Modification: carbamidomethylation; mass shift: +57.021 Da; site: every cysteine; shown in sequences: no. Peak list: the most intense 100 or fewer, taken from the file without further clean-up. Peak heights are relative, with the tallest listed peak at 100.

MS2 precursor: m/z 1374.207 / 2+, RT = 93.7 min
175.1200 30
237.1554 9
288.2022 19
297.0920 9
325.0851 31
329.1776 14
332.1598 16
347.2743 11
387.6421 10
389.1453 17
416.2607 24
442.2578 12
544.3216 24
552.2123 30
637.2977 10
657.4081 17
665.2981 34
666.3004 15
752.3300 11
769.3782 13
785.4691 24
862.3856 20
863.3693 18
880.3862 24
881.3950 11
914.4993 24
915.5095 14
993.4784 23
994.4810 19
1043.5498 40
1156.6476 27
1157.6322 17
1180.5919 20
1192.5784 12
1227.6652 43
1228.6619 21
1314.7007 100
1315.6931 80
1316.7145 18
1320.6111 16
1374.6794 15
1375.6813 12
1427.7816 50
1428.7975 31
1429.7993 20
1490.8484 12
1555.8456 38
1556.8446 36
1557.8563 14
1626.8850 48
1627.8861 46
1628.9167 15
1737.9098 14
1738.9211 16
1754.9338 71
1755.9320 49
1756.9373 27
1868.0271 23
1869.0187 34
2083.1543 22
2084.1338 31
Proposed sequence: YCVQ[+0.9840]LSQIQAQISALEEQLQQIR (55%) or anything else (45%)
Measured neutral mass: 2746.399 Da
Fragment assignments: 175.1200 = y1+ | 288.2022 = y2+ | 416.2607 = y3+ | 544.3216 = y4+ | 657.4081 = y5+ | 785.4691 = y6+ | 914.4993 = y7+ | 1043.5498 = y8+ | 1156.6476 = y9+ | 1227.6652 = y10+ | 1314.7007 = y11+ | 1427.7816 = y12+ | 1555.8456 = y13+ | 1626.8850 = y14+ | 1754.9338 = y15+ | 1868.0271 = y16+ | 2083.1543 = y18+ | 552.2123 = b4+ | 665.2981 = b5+ | 752.3300 = b6+ | 880.3862 = b7+ | 993.4784 = b8+ | 1192.5784 = b10+ | 1320.6111 = b11+ | 1737.9098 = y15-NH3+ | 862.3856 = b7-H2O+ | 863.3693 = b7-NH3+ | 666.3004 = b5+ isotope | 881.3950 = b7+ isotope | 915.5095 = y7+ isotope | 994.4810 = b8+ isotope | 1228.6619 = y10+ isotope | 1315.6931 = y11+ isotope | 1556.8446 = y13+ isotope | 1557.8563 = y13+ 2nd isotope | 1627.8861 = y14+ isotope | 1738.9211 = y15-NH3+ isotope | 1755.9320 = y15+ isotope | 1756.9373 = y15+ 2nd isotope | 1869.0187 = y16+ isotope

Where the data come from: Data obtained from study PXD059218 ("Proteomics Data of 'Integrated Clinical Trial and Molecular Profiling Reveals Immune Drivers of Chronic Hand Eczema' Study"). The sample was taken from Homo sapiens. Sample conditions: material: skin. The proteins underwent trypsin digestion. Fragmentation: HCD; instrument: Orbitrap Exploris 480.